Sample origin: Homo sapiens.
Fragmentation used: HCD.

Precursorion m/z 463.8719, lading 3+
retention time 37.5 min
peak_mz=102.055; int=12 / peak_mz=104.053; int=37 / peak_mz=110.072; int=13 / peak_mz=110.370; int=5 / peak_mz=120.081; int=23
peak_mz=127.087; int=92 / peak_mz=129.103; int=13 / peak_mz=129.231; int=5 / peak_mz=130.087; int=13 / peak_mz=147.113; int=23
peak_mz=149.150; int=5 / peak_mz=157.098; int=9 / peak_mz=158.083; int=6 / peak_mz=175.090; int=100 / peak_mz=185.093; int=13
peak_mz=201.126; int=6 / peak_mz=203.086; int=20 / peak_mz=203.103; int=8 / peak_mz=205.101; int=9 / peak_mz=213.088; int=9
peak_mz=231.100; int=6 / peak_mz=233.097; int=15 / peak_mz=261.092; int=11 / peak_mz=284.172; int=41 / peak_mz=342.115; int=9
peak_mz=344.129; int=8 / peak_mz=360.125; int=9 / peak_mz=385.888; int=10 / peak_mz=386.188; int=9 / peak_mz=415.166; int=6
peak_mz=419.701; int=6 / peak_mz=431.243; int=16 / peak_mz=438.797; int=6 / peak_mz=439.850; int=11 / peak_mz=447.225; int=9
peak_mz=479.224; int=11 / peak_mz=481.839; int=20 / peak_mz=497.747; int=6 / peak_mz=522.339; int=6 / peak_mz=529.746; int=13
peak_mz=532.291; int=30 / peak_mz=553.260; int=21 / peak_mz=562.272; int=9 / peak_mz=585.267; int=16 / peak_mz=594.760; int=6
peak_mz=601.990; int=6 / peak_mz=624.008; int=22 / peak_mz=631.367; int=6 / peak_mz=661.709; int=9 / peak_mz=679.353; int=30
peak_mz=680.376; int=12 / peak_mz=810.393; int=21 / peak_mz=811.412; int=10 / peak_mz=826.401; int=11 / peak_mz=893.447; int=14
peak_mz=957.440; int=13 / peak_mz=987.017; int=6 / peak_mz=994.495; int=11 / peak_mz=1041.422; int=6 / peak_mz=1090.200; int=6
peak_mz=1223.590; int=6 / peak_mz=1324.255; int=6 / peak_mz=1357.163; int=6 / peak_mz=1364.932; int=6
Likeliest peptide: AMETM(+15.99)MFTFHK (0.50); AMETMM(+15.99)FTFHK (0.50)
These differ only in where the modification sits.
Species: Homo sapiens | Observed mass: 1388.594 Da
Marked peaks for the leading candidate: 147.11 y1 +K, 284.17 y2 +H, 431.24 y3 +F, 532.29 y4 +T, 679.35 y5 +F, 810.39 y6 +M, 957.44 y7 +M(+15.99), 479.22 y7^2+, 529.75 y8^2+ +T, 203.09 b2 +AM, 129.10 y1-H2O, 130.09 y1-NH3, 447.23 y7-CH4SO^2+, 497.75 y8-CH4SO^2+, 585.27 y9-H2O^2+, 415.17 b4-H2O, 175.09 a2, 203.10 internal ET-CO, 213.09 internal ET-H2O, 231.10 internal ET, 233.10 internal ME-CO, 261.09 internal ME, 102.06 imm(E), 104.05 imm(M), 110.07 imm(H), 120.08 imm(F)